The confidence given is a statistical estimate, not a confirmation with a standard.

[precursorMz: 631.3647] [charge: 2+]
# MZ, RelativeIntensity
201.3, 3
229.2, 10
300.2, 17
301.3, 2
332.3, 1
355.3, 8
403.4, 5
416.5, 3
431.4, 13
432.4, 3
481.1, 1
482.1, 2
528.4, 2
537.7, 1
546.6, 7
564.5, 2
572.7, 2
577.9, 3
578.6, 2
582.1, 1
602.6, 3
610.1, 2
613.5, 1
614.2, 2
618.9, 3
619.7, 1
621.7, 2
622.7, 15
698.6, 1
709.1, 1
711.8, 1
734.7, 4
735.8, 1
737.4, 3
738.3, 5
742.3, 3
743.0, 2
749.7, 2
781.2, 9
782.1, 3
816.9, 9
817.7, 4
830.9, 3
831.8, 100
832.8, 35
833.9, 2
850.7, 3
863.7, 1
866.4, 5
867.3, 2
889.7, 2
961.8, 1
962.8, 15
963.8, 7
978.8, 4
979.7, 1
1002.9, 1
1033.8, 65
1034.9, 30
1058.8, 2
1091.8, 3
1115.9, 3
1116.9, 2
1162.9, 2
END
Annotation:
| m/z | ion |
|---|---|
| 734.7 | y6 |
| 831.8 | y7 +P |
| 416.5 | y7++ |
| 962.8 | y8 +M |
| 1033.8 | y9 +A |
| 229.2 | b2 +VE |
| 300.2 | b3 +A |
| 431.4 | b4 +M |
| 1115.9 | b10 |
| 355.3 | y3-H2O |
| 201.3 | a2 |
| 403.4 | a4 |
| 622.7 | precursor-H2O++ |
| 432.4 | b4 M+1 |
| 735.8 | y6 M+1 |
| 832.8 | y7 M+1 |
| 963.8 | y8 M+1 |
| 1034.9 | y9 M+1 |
| 1116.9 | b10 M+1 |
Likeliest peptide: VEAMPTFLLIK
Match probability: 99%
PTMs: none; Theoretical neutral mass: 1260.7152 Da; Precursor error: -0.3 ppm; Share of listed intensity explained: 74%; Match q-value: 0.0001

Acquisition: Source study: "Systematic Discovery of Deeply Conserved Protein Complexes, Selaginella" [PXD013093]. The material is from Selaginella moellendorffii. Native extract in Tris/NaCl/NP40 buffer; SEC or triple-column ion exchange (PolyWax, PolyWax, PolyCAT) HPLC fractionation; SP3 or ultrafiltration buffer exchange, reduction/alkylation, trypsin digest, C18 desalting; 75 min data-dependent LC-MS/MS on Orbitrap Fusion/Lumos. Experimental condition: run type: fraction series; material: green tissue; extract: native protein extract, size exclusion chromatography; fraction: SEC fraction 26. Protease: trypsin. The measurements were made on Orbitrap Fusion Lumos. The fragment scans are low resolution (about ±0.5 m/z).